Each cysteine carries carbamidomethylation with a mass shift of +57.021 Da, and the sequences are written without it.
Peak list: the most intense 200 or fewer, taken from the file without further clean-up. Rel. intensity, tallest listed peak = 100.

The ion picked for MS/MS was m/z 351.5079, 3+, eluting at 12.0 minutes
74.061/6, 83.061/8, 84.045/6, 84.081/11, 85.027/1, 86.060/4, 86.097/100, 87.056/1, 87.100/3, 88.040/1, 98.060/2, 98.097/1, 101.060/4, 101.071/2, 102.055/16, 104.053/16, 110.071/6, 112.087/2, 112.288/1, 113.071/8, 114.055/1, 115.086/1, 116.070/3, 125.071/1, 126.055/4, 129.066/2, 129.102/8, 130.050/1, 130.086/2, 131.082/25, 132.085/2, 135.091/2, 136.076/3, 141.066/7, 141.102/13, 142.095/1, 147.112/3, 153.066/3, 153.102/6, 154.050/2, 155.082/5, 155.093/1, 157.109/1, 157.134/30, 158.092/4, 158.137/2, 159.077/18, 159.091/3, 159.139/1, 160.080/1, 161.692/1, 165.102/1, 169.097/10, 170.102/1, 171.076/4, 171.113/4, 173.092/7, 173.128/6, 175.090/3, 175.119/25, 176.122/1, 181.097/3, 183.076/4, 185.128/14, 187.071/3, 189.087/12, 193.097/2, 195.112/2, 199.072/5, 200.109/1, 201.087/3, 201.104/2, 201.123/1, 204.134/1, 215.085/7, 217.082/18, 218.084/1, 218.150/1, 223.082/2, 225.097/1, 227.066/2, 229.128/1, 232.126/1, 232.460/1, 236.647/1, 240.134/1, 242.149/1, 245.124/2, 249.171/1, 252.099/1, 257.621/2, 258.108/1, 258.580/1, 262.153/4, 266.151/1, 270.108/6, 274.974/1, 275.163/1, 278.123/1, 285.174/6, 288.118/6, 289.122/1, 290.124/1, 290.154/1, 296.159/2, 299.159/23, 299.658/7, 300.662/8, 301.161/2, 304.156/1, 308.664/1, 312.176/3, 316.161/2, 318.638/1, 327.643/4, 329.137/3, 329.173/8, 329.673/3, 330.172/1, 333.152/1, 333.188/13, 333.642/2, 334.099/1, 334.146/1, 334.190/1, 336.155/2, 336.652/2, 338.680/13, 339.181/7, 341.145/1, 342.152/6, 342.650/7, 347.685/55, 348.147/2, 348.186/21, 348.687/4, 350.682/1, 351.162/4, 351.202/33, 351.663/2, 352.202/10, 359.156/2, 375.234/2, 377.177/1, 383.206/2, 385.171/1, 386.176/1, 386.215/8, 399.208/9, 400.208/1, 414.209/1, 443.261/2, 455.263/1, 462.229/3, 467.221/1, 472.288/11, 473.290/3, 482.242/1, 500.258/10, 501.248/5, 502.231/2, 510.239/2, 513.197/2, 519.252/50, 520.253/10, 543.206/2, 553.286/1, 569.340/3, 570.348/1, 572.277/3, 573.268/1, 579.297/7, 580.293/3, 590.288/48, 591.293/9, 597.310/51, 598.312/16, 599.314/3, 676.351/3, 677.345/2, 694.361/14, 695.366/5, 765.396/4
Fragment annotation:
175.119,y1 +R
312.176,y2 +H
399.208,y3 +S
200.109,y3²⁺
500.258,y4 +T
597.310,y5 +P
299.159,y5²⁺
694.361,y6 +P
347.685,y6²⁺
765.396,y7 +A
383.206,y7²⁺
159.077,b2 +AS
288.118,b3 +E
359.156,b4 +A
157.109,y1-H2O
158.092,y1-NH3
482.242,y4-H2O
579.297,y5-H2O
290.154,y5-H2O²⁺
676.351,y6-H2O
677.345,y6-NH3
338.680,y6-H2O²⁺
141.066,b2-H2O
270.108,b3-H2O
341.145,b4-H2O
131.082,a2
266.151,internal APP
296.159,internal PPT
385.171,internal SEAP
520.253,internal PPTSH
74.061,immonium T
84.045,immonium E-H2O
102.055,immonium E
110.071,immonium H
112.087,immonium R-NH3
132.085,a2 M+1
160.080,b2 M+1
176.122,y1 M+1
289.122,b3 M+1
299.658,y5²⁺ M+1
339.181,y6-H2O²⁺ M+1
348.186,y6²⁺ M+1
348.687,y6²⁺ M+2
400.208,y3 M+1
598.312,y5 M+1
599.314,y5 M+2
695.366,y6 M+1
Candidate peptides:
1) ASEAPPTSHR (prob. 99%)
Modifications: none | Elemental formula: C43H69N15O16 | Error: -2.7 ppm | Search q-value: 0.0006 | Order not shown by the fragments: A1-S2

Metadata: The peptides come from proteins digested with trypsin. The instrument in this experiment was Q Exactive; ions were fragmented by HCD.